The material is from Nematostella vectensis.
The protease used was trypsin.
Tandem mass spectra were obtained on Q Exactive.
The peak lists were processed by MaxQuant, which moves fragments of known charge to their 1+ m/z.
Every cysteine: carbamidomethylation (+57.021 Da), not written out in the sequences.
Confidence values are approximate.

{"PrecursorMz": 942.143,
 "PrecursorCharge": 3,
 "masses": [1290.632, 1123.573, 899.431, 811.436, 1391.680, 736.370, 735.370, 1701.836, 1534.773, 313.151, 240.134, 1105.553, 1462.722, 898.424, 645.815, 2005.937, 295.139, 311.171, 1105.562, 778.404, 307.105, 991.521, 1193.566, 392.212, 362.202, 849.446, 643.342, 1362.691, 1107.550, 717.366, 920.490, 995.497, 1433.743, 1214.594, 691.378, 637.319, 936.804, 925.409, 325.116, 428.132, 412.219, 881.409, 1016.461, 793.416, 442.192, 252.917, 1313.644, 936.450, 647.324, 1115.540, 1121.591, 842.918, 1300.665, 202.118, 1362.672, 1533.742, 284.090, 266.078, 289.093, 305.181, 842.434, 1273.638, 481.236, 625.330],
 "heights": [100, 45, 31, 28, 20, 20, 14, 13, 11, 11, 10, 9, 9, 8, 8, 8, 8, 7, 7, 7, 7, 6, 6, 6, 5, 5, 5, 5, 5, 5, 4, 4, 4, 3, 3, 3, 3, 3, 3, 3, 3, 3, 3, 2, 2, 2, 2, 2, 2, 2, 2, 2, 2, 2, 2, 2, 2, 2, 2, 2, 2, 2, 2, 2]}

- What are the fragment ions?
  y3 305.181; y4 392.212; y6 691.378; y7 778.404; y8 849.446; y9 920.490; y10 991.521; y12 1193.566; y13 1290.632; y13++ 645.815; y14 1391.680; y15 1462.722; y16 1533.742; y18 1701.836; b7 643.342; b9 811.436; b11 995.497; b12 1123.573; b15 1362.691; b16 1433.743; b16++ 717.366; b17 1534.773; y18-H2O++ 842.434; y18-NH3++ 842.918; b7-H2O 625.330; b9-H2O 793.416; b12-H2O 1105.562; b14-H2O 1273.638; b14-H2O++ 637.319; precursor-NH3+++ 936.450; int PAA 240.134; int PSQ-H2O 295.139; int PAAA 311.171; int PSQ 313.151; int PAAAT 412.219; int PSDAA 442.192; int PAPSQ 481.236

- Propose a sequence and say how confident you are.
  KPATASSPAPSQPAAATPSDAAASWLSSAK
Match confidence: 99%
Next best: none found

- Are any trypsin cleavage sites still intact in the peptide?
  The peptide contains none.

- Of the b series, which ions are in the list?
  b7, b9, b11, b12, b15, b16 and b17.

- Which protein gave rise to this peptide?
  Cilia- and flagella-associated protein 36 (NEMVEDRAFT_v1g212454, A7SHQ3), residues 272 to 301.